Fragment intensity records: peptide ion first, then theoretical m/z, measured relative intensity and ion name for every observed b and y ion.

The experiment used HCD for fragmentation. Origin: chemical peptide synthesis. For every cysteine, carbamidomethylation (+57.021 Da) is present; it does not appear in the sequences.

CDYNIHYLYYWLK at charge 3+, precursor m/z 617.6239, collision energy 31
147.113:92% = y1+
260.197:50% = y2+
276.065:69% = b2+
402.161:42% = b6++
439.128:13% = b3+
446.276:36% = y3+
483.692:22% = b7++
540.234:7% = b8++
553.171:22% = b4+
593.308:85% = y8++
609.340:67% = y4+
649.850:21% = y9++
666.255:23% = b5+
706.872:39% = y10++
772.403:71% = y5+
788.403:100% = y11++
803.314:10% = b6+
845.917:67% = y12++
885.487:51% = y6+
966.377:9% = b7+
1048.550:85% = y7+
1079.462:8% = b8+
1185.609:35% = y8+
1242.525:12% = b9+

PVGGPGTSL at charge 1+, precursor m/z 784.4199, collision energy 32
197.128:6% = b2+
219.134:4% = y2+
254.150:7% = b3+
311.171:17% = b4+
320.182:6% = y3+
377.203:2% = y4+
408.224:5% = b5+
465.246:10% = b6+
474.256:100% = y5+
531.277:30% = y6+
566.293:13% = b7+
588.299:24% = y7+
653.325:9% = b8+
687.367:7% = y8+

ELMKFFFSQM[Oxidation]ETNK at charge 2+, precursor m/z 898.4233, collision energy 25
147.113:10% = y1+
243.134:57% = b2+
261.156:23% = y2+
362.203:21% = y3+
374.174:18% = b3+
491.246:11% = y4+
502.269:23% = b4+
638.281:14% = y5+
649.338:54% = b5+
711.840:58% = y11++
766.340:11% = y6+
768.349:3% = b12++
777.360:57% = y12++
796.406:33% = b6+
825.371:3% = b13++
833.902:14% = y13++
853.372:56% = y7+
943.475:23% = b7+
1000.440:57% = y8+
1030.507:6% = b8+
1147.509:83% = y9+
1158.565:6% = b9+
1294.577:100% = y10+
1305.601:4% = b10+
1422.672:16% = y11+
1434.643:9% = b11+
1535.691:7% = b12+
1553.713:5% = y12+
1649.734:3% = b13+

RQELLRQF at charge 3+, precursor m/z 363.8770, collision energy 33
166.086:100% = y1+
285.167:28% = b2+
398.743:37% = b6++
414.210:44% = b3+
450.246:58% = y3+
527.294:25% = b4+
563.330:57% = y4+
640.378:40% = b5+

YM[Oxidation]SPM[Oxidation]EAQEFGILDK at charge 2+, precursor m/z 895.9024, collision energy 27
147.113:14% = y1+
262.140:31% = y2+
311.106:94% = b2+
375.224:56% = y3+
398.138:58% = b3+
488.308:6% = y4+
495.191:1% = b4+
545.329:30% = y5+
642.226:5% = b5+
648.811:5% = y11++
692.398:27% = y6+
697.337:100% = y12++
740.853:57% = y13++
771.269:8% = b6+
814.371:6% = y14++
821.440:21% = y7+
842.306:5% = b7+
949.499:22% = y8+
970.365:5% = b8+
1020.536:25% = y9+
1099.407:5% = b9+
1149.579:16% = y10+
1246.475:3% = b10+
1296.614:7% = y11+
1303.497:3% = b11+
1393.667:47% = y12+
1480.699:48% = y13+
1529.665:2% = b13+

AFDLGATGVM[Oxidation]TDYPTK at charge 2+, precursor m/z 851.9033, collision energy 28
147.113:4% = y1+
219.113:17% = b2+
248.160:3% = y2+
334.140:100% = b3+
345.213:46% = y3+
447.224:8% = b4+
504.245:12% = b5+
508.277:24% = y4+
564.766:2% = y10++
575.282:16% = b6+
623.304:5% = y5+
628.795:3% = y12++
676.330:16% = b7+
685.337:11% = y13++
724.351:10% = y6+
733.352:4% = b8+
742.851:3% = y14++
832.420:4% = b9+
871.387:22% = y7+
970.455:13% = y8+
979.455:1% = b10+
1027.476:59% = y9+
1128.524:59% = y10+
1199.561:22% = y11+
1256.583:67% = y12+
1358.593:3% = b13+
1369.667:9% = y13+
1484.694:6% = y14+

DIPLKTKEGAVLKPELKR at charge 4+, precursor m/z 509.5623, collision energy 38
175.119:22% = y1+
229.118:7% = b2+
303.214:2% = y2+
321.700:26% = y5++
326.171:2% = b3+
385.748:8% = y6++
416.298:13% = y3+
442.290:3% = y7++
491.824:3% = y8++
527.343:5% = y9++
532.998:10% = y14+++
545.341:8% = y4+
555.853:10% = y10++
570.693:9% = y15+++
603.044:19% = y16+++
620.375:9% = y11++
642.393:100% = y5+
684.422:9% = y12++
697.424:2% = b13++
734.946:22% = y13++
770.488:17% = y6+
798.993:17% = y14++
855.535:5% = y15++
883.572:14% = y7+
982.641:4% = y8+
1110.699:3% = y10+
1239.742:2% = y11+

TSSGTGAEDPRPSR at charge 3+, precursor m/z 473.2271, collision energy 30
189.087:7% = b2+
306.682:100% = y5++
359.204:3% = y3+
464.236:1% = y8++
492.746:7% = y9++
543.270:4% = y10++
571.781:9% = y11++
612.358:11% = y5+
615.297:24% = y12++
658.813:5% = y13++

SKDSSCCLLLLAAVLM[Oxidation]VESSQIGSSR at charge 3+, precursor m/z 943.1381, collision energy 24
175.119:17% = y1+
262.151:17% = y2+
349.183:22% = y3+
406.204:78% = y4+
519.289:35% = y5+
639.315:9% = b11++
647.347:26% = y6+
655.324:22% = y12++
674.834:22% = b12++
710.352:35% = b13++
734.379:43% = y7+
740.377:9% = y14++
759.886:35% = b14++
816.428:17% = b15++
821.411:65% = y8+
832.438:9% = y16++
889.946:22% = b16++
939.480:17% = b17++
950.454:100% = y9+
1004.002:9% = b18++
1047.518:9% = b19++
1049.522:52% = y10+
1082.079:4% = y20++
1164.539:26% = b10+
1196.558:52% = y11+
1211.605:13% = b22++
1277.623:26% = b11+
1309.642:39% = y12+
1348.660:9% = b12+
1419.697:17% = b13+
1518.766:17% = b14+